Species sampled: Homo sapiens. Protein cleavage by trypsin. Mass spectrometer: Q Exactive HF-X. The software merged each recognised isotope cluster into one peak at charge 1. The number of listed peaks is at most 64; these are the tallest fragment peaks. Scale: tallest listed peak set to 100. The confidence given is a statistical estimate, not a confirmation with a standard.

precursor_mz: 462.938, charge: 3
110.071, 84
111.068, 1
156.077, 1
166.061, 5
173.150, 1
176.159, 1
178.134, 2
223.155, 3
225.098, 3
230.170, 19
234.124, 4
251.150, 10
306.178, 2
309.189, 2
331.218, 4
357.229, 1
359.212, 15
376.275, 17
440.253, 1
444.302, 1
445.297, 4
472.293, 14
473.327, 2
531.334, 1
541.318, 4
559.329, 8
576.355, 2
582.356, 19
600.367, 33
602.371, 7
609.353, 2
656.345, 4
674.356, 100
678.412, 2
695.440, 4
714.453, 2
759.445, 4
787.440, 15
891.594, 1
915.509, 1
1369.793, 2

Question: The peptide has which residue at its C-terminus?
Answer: Lysine (K)

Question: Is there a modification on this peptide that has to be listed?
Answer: Yes, modified as follows: a TMT 6/10/11-plex tag on the N-terminus and a TMT 6/10/11-plex tag on K8.

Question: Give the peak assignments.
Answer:
- immonium H, 110.071
- y2-H2O++, 223.155
- int HS, 225.098
- whole tag, 230.170
- int LH, 251.150
- a1, 331.218
- y4++, 357.229
- b1, 359.212
- y1, 376.275
- a2, 444.302
- y2-H2O, 445.297
- b2, 472.293
- a3, 531.334
- b3-H2O, 541.318
- b3, 559.329
- y3-H2O, 582.356
- y3, 600.367
- b4-H2O, 656.345
- b4, 674.356
- y4-H2O, 695.440
- a5, 759.445
- b5, 787.440
- y6, 915.509

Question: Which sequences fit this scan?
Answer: [+229.1629]-ELSDLHSK[+229.1629] (very high)

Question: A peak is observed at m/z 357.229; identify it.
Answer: The ion at m/z 357.229 is y4++, corresponding to the last 4 residues (LHSK), charge 2+.

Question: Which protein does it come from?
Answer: Envoplakin (EVPL, Q92817), residues 1172 to 1179.